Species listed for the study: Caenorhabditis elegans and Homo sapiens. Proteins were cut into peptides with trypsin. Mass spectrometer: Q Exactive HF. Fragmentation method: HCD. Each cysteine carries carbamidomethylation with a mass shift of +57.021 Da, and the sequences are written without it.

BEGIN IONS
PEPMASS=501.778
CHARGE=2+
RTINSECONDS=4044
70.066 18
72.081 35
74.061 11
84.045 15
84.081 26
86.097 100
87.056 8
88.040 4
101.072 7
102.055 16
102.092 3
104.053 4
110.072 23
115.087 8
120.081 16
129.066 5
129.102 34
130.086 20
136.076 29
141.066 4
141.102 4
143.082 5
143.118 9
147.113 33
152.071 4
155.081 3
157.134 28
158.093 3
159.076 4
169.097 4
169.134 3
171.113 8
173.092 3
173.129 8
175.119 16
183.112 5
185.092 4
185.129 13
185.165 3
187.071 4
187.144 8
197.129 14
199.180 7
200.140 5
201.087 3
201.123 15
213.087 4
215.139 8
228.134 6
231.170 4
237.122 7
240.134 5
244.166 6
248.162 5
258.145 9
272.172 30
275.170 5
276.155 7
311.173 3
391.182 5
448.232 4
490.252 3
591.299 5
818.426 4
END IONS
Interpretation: ALNLTVDEK
Confidence: very high
Molecular formula: C43H75N11O16
Theoretical neutral mass: 1001.5393 Da
Matched intensity: 52%
Taxon: Caenorhabditis elegans
Precursor neutral mass: 1001.541 Da
Residues the ladder does not order: A1-L2, N3-L4
Ion assignments:
mz,ion
147.113,y1 +K
276.155,y2 +E
391.182,y3 +D
490.252,y4 +V
591.299,y5 +T
818.426,y7 +NL
185.129,b2 +AL
129.102,y1-H2O
130.086,y1-NH3
258.145,y2-H2O
157.134,a2
72.081,imm V
74.061,imm T
84.045,imm E-H2O
84.081,imm K-NH3
86.097,imm L/I
87.056,imm N
88.040,imm D
102.055,imm E